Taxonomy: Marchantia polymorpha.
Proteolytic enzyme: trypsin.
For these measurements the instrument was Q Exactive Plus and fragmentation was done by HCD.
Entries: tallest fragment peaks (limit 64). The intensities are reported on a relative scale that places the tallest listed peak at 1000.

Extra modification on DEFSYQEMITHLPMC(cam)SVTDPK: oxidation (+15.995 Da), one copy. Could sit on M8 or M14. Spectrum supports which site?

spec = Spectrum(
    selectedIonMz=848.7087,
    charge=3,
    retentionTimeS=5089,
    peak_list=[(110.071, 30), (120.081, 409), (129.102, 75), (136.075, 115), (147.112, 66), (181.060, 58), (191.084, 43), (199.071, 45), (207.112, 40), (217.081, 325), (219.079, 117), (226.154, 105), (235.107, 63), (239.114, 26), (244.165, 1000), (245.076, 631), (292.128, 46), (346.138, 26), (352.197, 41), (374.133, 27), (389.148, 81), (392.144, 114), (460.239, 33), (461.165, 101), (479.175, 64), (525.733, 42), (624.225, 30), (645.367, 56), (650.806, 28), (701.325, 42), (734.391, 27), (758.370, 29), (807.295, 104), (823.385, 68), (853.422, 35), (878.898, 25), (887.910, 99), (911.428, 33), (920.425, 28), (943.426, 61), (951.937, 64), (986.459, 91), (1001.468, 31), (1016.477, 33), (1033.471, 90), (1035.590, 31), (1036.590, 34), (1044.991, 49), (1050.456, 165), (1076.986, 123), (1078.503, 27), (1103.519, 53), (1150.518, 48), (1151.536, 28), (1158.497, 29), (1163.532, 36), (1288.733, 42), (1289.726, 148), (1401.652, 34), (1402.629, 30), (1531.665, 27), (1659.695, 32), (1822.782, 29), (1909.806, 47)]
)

It is M14, and not M8, that fits y9++ at 525.733, y12++ at 701.325 and y9 at 1050.456. The modification is located at M14, i.e. DEFSYQEMITHLPM(ox)C(cam)SVTDPK.

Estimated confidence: near certain
Interpreted peaks:
147.112  y1
244.165  y2
460.239  y4
1050.456  y9
525.733  y9++
1163.532  y10
650.806  y11++
1401.652  y12
701.325  y12++
823.385  y14++
887.910  y15++
951.937  y16++
1033.471  y17++
1076.986  y18++
1150.518  y19++
245.076  b2
392.144  b3
479.175  b4
129.102  y1-H2O
226.154  y2-H2O
986.459  y9-CH4SO
878.898  y15-H2O++
943.426  y16-NH3++
1001.468  y17-CH4SO++
1044.991  y18-CH4SO++
374.133  b3-H2O
461.165  b4-H2O
624.225  b5-H2O
217.081  a2
207.112  internal FS-CO
235.107  internal FS
239.114  internal TH
292.128  internal YQ
352.197  internal ITH
389.148  internal QEM
110.071  imm H
120.081  imm F
136.075  imm Y